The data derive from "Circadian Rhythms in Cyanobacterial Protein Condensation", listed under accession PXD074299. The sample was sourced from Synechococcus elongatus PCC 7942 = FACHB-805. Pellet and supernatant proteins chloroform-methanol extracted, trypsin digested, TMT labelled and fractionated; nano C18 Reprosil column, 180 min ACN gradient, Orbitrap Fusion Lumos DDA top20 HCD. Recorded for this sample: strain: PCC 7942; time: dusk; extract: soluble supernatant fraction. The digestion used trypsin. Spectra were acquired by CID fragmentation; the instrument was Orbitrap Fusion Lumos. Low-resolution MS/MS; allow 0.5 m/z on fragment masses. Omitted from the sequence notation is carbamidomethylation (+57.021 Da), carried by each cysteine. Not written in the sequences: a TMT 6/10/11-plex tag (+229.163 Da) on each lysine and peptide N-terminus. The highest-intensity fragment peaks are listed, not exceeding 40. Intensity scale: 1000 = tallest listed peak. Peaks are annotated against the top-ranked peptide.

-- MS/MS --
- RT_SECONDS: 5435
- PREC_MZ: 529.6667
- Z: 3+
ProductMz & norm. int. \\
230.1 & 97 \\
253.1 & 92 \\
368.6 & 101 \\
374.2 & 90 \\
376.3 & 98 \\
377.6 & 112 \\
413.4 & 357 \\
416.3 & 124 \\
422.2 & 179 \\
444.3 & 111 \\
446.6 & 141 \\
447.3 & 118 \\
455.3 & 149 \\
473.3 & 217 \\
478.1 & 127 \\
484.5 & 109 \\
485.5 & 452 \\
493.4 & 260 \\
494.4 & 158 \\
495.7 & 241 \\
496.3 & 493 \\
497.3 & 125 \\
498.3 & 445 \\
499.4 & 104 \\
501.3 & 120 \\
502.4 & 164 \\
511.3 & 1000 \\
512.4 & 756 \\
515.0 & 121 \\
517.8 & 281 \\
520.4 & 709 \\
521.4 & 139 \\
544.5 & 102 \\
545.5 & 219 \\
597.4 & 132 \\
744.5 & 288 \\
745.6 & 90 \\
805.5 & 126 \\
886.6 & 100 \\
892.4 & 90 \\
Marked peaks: 498.3 [y4], 597.4 [y5], 744.5 [y6], 485.5 [b3], 422.2 [b7^2+], 545.5 [b9^2+], 413.4 [b7-18^2+], 495.7 [y9^2+ or b8^2+], 499.4 [y4 isotope], 745.6 [y6 isotope]
Sequence: AIALSSAFVPLIR (very likely)
Modifications: only the fixed ones
Calculated monoisotopic mass: 1585.9759 Da
Precursor mass error: +1.5 ppm
Explained intensity: 28%
Cleavages seen: 4 of 12
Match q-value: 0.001